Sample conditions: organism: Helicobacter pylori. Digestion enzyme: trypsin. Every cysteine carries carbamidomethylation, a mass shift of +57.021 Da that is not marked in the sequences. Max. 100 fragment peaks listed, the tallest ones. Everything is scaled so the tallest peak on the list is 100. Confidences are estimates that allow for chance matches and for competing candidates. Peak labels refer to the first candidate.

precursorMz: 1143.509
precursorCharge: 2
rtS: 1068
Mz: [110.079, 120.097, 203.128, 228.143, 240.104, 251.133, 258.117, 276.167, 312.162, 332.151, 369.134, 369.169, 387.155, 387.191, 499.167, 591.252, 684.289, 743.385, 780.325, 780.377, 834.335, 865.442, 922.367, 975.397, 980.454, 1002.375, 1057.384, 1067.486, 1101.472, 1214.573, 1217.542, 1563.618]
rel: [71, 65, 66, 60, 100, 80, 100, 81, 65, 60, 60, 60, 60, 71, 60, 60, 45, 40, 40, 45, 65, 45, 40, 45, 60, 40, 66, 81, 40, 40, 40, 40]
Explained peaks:
- 1067.486: y9
- 387.191: y3-NH3
- 499.167: b4-NH3
- 369.134: b3-H2O
- 387.155: b3
- 980.454: y8
- 1214.573: y10
Match: EQEESLENIFSSLNDFQEK
Confidence: tentative, 60%